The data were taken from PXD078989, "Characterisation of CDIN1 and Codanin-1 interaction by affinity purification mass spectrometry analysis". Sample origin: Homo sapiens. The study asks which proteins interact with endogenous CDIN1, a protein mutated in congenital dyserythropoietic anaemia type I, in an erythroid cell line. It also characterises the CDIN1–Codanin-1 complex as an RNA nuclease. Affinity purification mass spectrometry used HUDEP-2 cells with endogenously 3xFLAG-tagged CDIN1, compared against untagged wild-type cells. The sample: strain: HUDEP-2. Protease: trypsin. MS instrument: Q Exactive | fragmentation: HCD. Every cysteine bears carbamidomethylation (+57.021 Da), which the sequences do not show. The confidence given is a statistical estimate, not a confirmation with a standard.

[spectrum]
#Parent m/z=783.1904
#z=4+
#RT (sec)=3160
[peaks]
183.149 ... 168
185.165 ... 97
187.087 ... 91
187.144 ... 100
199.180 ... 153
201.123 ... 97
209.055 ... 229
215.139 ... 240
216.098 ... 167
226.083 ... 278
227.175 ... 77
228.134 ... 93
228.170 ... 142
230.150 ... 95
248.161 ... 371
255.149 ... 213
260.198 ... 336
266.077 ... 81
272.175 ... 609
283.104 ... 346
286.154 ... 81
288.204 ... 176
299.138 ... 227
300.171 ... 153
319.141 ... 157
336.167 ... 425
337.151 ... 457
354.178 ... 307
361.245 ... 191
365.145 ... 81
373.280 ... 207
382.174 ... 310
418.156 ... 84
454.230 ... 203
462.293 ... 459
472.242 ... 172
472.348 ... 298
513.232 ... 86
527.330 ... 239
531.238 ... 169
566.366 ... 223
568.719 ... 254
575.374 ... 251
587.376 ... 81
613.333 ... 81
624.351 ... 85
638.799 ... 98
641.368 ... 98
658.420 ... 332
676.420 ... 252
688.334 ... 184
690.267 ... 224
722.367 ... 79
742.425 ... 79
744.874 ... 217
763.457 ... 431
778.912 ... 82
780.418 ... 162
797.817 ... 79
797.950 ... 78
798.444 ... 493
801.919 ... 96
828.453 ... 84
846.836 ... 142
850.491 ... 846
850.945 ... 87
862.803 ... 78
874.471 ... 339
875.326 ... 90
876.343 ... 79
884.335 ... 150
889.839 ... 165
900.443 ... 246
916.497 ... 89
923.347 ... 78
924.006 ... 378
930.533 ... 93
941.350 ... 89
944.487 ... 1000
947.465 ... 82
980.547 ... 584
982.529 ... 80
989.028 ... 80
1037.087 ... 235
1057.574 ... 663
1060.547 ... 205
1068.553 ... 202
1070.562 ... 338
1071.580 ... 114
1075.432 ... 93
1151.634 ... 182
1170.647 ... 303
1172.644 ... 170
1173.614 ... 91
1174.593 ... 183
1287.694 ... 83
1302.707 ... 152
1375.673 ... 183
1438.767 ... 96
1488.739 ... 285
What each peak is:
m/z 260.198: y2 +LK
m/z 373.280: y3 +I
m/z 187.144: y3^2
m/z 472.348: y4 +V
m/z 587.376: y5 +D
m/z 658.420: y6 +A
m/z 874.471: y15^2
m/z 924.006: y16^2 +V
m/z 980.547: y17^2 +L
m/z 1037.087: y18^2 +I
m/z 228.170: b2 +KV
m/z 527.330: b4 +WI
m/z 641.368: b5 +N
m/z 742.425: b6 +T
m/z 944.487: b8 +SD
m/z 1057.574: b9 +I
m/z 1170.647: b10 +I
m/z 780.418: y13-18^2
m/z 624.351: b5-17
m/z 418.156: internal NTSD
Candidate sequences:
1. KVWINTSDIILVGLRDYQDNKADVILK - secure
Modifications: none
Elemental formula: C142H233N37O42
Precursor error: +2.9 ppm
Intensity explained: 28%
Backbone bonds with an ion: 14 of 26
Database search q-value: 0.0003
Neutral mass: 3128.732 Da
Residues whose order the peaks leave open: K1-V2, W3-I4, S7-D8, G13-K21, L26-K27